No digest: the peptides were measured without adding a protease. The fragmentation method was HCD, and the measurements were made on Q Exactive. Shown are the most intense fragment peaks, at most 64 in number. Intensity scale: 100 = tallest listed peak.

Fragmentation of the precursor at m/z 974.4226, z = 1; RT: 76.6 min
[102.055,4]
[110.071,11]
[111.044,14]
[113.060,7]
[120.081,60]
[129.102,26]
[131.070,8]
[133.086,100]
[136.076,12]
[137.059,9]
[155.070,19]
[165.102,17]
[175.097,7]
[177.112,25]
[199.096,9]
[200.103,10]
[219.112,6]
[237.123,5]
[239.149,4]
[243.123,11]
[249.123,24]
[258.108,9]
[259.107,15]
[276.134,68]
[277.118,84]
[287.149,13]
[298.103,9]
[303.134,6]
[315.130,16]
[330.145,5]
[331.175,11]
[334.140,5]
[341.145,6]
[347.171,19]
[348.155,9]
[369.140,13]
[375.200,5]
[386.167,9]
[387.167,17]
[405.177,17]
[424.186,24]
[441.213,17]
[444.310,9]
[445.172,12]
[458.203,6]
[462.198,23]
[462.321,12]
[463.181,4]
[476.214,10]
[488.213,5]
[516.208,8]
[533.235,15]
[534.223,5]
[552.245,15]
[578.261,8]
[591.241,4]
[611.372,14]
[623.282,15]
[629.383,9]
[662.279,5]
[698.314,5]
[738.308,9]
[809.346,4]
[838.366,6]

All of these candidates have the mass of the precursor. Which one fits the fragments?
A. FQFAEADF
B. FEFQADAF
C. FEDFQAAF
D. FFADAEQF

The answer is B, FEFQADAF. The matched b and y ions number 3 for A, 8 for B, 5 for C and 2 for D.

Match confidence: almost certain, 99%
Peak labels: 277.12 [b2+], 120.08 [F immonium], 249.12 [a2+], 424.19 [b3+], 462.20 [internal-FQAD], 347.17 [internal-FQA], 405.18 [y4-H2O+], 315.13 [internal-QAD], 552.25 [b4+], 533.24 [y5-H2O+], 623.28 [b5+], 476.21 [internal-EFQA], 738.31 [b6+], 258.11 [internal-ADA], 386.17 [internal-QADA], 219.11 [y2-H2O+], 534.22 [y5-NH3+], 237.12 [y2+], 698.31 [y6+], 334.14 [y3-H2O+], 809.35 [b7+], 102.06 [E immonium]